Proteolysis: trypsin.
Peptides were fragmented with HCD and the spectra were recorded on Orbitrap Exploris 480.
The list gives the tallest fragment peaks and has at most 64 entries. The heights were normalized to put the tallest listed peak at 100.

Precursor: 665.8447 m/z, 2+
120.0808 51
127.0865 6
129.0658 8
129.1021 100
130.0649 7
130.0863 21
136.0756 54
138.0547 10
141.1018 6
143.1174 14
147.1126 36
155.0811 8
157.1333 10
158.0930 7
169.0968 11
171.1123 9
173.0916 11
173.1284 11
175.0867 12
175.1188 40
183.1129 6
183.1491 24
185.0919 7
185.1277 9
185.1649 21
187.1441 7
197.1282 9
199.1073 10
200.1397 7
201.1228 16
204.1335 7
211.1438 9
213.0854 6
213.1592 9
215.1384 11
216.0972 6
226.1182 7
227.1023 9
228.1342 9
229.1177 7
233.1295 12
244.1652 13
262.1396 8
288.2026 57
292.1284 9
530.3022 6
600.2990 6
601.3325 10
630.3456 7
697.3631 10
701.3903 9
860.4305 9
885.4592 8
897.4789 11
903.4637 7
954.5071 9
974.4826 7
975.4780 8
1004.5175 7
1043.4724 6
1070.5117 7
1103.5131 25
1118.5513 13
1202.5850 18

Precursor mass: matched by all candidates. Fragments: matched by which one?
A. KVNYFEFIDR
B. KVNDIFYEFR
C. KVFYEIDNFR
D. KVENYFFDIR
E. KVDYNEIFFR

D: KVENYFFDIR.

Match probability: 99%
Fragment matches:
| m/z | ion |
|---|---|
| 175.1188 | y1 |
| 288.2026 | y2 |
| 697.3631 | y5 |
| 860.4305 | y6 |
| 974.4826 | y7 |
| 1103.5131 | y8 |
| 1202.5850 | y9 |
| 1043.4724 | b8 |
| 158.0930 | y1-NH3 |
| 211.1438 | b2-NH3 |
| 120.0808 | Imm-F |
| 136.0756 | Imm-Y |
| 975.4780 | y7 isotope |